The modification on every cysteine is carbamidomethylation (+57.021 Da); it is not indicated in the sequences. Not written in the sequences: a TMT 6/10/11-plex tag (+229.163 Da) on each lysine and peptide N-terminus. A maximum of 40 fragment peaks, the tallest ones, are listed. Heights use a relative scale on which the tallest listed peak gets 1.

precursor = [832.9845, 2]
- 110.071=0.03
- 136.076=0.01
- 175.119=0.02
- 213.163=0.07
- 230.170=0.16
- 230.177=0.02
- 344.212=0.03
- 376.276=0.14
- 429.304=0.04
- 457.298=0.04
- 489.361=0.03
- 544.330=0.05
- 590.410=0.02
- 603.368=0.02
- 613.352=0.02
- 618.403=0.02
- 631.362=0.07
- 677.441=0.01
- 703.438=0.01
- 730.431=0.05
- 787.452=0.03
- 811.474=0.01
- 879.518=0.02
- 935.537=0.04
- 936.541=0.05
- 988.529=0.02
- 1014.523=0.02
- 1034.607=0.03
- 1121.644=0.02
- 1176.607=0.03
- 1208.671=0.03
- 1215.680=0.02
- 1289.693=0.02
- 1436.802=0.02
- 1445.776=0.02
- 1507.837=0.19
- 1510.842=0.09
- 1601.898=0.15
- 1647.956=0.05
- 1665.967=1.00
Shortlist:
1) GGLSSVGGGSSTIK, 0.99
Modified residues: only the fixed ones
Monoisotopic mass: 1663.9510 Da
Matched intensity: 33%
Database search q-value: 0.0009
Observed mass: 1663.954 Da
Peak annotations:
- 110.071=0.03 = n/a
- 136.076=0.01 = n/a
- 175.119=0.02 = n/a
- 213.163=0.07 = n/a
- 230.170=0.16 = tag ion
- 230.177=0.02 = n/a
- 344.212=0.03 = b2
- 376.276=0.14 = y1
- 429.304=0.04 = a3
- 457.298=0.04 = b3
- 489.361=0.03 = y2
- 544.330=0.05 = b4
- 590.410=0.02 = y3
- 603.368=0.02 = a5
- 613.352=0.02 = b5-H2O
- 618.403=0.02 = n/a
- 631.362=0.07 = b5
- 677.441=0.01 = y4
- 703.438=0.01 = n/a
- 730.431=0.05 = b6
- 787.452=0.03 = b7
- 811.474=0.01 = n/a
- 879.518=0.02 = n/a
- 935.537=0.04 = y8
- 936.541=0.05 = n/a
- 988.529=0.02 = b10
- 1014.523=0.02 = n/a
- 1034.607=0.03 = y9
- 1121.644=0.02 = y10
- 1176.607=0.03 = b12
- 1208.671=0.03 = y11
- 1215.680=0.02 = n/a
- 1289.693=0.02 = b13
- 1436.802=0.02 = n/a
- 1445.776=0.02 = n/a
- 1507.837=0.19 = n/a
- 1510.842=0.09 = n/a
- 1601.898=0.15 = n/a
- 1647.956=0.05 = n/a
- 1665.967=1.00 = n/a

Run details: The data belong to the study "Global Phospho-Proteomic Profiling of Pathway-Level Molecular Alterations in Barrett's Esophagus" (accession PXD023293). Sampled organism(s): Homo sapiens. Recorded for this sample: material: esophageal biopsy; multiplexed: Barrett's esophagus, paired adjacent normal and non-Barrett's control biopsies. Proteins were cut into peptides with trypsin. The peptides were measured on Q Exactive HF-X. Charge deconvolution was applied to those fragments whose charge was readable.